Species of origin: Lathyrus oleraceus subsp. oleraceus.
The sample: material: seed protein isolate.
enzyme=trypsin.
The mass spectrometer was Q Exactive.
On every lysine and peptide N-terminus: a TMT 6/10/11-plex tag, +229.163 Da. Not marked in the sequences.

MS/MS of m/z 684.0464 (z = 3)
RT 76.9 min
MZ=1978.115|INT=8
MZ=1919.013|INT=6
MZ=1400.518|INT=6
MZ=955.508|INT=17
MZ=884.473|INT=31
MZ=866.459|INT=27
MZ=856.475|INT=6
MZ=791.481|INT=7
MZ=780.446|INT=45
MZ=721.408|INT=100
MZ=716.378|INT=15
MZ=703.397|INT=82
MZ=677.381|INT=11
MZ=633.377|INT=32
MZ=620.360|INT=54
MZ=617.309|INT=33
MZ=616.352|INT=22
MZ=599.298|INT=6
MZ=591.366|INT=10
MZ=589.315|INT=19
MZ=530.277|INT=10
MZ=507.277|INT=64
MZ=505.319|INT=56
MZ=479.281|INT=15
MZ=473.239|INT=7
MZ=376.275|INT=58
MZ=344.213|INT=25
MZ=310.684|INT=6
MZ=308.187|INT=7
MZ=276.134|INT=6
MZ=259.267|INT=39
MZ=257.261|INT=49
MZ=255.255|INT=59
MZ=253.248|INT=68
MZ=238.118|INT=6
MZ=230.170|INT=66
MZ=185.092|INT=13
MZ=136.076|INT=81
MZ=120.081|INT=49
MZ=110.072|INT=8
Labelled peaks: 376.275 [y1+], 505.319 [y2+], 633.377 [y3+], 780.446 [y4+], 344.213 [b1+], 507.277 [b2+], 620.360 [b3+], 721.408 [b4+], 884.473 [b5+], 955.508 [b6+], 616.352 [y3-NH3+], 308.187 [y3-H2O++], 703.397 [b4-H2O+], 866.459 [b5-H2O+], 479.281 [a2+], 856.475 [a5+], 276.134 [FQ internal], 120.081 [imm(F)], 136.076 [imm(Y)], 230.170 [intact tag]
Putative peptide: NYITYATTLFQEK
Conf.: high, 99%
Modified residues: only the fixed ones
Theoretical neutral mass: 2049.1188 Da
Precursor error: -0.7 ppm
Cleavages seen: 10 of 12